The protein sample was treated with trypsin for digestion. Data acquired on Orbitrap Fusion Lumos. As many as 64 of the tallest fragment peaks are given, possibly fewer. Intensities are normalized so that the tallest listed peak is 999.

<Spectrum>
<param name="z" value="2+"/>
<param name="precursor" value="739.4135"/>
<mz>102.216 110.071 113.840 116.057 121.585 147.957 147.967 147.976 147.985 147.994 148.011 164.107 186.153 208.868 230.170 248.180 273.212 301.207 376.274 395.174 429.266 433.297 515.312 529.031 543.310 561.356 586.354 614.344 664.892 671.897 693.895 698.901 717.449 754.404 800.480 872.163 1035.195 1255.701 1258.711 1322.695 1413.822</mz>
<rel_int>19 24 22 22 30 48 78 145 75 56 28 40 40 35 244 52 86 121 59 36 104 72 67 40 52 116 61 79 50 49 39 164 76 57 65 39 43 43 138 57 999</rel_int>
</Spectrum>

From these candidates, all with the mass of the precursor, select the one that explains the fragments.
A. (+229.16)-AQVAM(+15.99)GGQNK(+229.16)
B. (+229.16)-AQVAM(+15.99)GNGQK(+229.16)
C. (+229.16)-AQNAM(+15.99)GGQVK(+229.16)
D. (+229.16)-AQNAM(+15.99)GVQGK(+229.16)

Choose D, (+229.16)-AQNAM(+15.99)GVQGK(+229.16).

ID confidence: 0.99
Peak assignments: 230.170 (whole tag); 301.207 (b1+); 561.356 (y3+); 429.266 (b2+); 273.212 (a1+); 614.344 (b4+); 717.449 (y5+); 433.297 (y2+); 515.312 (a3+); 800.480 (y6-CH4SO+); 586.354 (a4+); 376.274 (y1+); 754.404 (b6-CH4SO+); 543.310 (b3+)